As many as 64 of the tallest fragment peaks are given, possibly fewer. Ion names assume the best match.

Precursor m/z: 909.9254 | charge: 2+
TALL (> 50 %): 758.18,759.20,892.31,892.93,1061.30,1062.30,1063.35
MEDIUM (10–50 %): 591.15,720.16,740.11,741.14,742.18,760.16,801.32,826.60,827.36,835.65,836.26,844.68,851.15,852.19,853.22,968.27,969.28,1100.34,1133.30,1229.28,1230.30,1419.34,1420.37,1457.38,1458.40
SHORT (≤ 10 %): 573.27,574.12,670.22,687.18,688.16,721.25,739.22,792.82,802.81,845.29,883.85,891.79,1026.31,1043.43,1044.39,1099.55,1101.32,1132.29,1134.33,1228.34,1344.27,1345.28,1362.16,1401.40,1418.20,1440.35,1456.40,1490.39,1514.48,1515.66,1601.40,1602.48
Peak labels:
mz,ion
573.27,b6 or y6-H2O
591.15,y6
670.22,b7-NH3
687.18,b7
720.16,y7
740.11,b8-H2O
741.14,b8-NH3
742.18,b8-NH3 iso1
758.18,b8
851.15,y8
968.27,b10
1043.43,y10-H2O
1061.30,y10
1099.55,b11
1132.29,y11
1228.34,b12
1401.40,y14-NH3
1456.40,b14
1602.48,y16
Rank 1: TDLAGDNAPIMEDIGSSL [0.99]
Modifications: none
Elemental formula: C75H123N19O31S
Monoisotopic mass: 1817.8353 Da
Precursor mass error: +0.5 ppm
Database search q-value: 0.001
Taxon: Halobacterium salinarum
Specificity: one end was not made by the enzyme
Order taken from the database: T1-D2, L3-N7, P9-I10, D13-I14, G15-L18

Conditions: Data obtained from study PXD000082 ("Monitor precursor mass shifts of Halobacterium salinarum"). Species in the dataset: Halobacterium salinarum and Homo sapiens. Experimental condition: strain: NRC-1; material: gas vesicle-depleted cell lysate; medium: complex Halobacterium medium with trace metals (CM+). Digestion: trypsin. For these measurements the instrument was LTQ Orbitrap and fragmentation was done by CID. Fragment tolerance: 0.5 m/z.